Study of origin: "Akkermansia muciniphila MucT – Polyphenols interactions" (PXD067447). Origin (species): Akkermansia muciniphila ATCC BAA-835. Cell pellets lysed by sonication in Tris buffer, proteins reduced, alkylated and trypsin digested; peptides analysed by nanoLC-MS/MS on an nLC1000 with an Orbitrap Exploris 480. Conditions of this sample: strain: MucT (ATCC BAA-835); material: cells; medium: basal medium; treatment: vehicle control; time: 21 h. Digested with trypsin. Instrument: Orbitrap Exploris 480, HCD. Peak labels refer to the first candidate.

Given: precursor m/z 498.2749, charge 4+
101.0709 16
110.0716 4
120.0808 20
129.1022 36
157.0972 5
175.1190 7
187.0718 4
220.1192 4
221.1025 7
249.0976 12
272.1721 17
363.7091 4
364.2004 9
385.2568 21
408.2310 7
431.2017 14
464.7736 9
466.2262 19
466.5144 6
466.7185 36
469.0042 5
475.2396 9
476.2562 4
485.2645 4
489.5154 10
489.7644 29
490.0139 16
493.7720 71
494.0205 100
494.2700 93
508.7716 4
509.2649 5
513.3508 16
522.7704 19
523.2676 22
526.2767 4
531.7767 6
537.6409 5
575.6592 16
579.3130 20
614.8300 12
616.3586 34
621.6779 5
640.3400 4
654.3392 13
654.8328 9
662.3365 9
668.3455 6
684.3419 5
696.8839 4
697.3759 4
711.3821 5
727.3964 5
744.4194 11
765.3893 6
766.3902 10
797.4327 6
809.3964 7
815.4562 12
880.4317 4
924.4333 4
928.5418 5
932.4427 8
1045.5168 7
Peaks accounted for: 101.0709 a1, 110.0716 H immonium, 175.1190 y1, 249.0976 b2-NH3, 272.1721 y2, 364.2004 y6-NH3 2+, 385.2568 y3, 408.2310 y7 2+, 431.2017 b7-NH3 2+, 464.7736 y8 2+, 466.2262 b8-H2O 2+, 466.7185 b8-NH3 2+, 493.7720 parent-H2O 4+, 494.0205 parent-NH3 4+, 494.2700 parent-NH3 4+ 13C, 513.3508 y4, 522.7704 b9-H2O 2+, 523.2676 b9-NH3 2+, 531.7767 b9 2+, 537.6409 y14 3+, 575.6592 y15 3+, 579.3130 b10-H2O 2+, 614.8300 b11-H2O 2+, 616.3586 y5, 727.3964 y6-NH3, 744.4194 y6, 815.4562 y7, 928.5418 y8, 932.4427 b8-NH3, 1045.5168 b9-NH3
First choice: QHNDRINAILAQCKLPR
Conf.: 99%
Other possibilities: none found
Elemental formula: C84H144N30O24S | Theoretical neutral mass: 1989.0690 Da | Explained intensity: 70% | Bond coverage: 10 of 16 | Protein: Lipolytic protein G-D-S-L family (Amuc_0022, B2UL80) | Residues: 171-187 | Neutral mass: 1989.070 Da | Stretches of unproven order: Q1-H2, D4-I9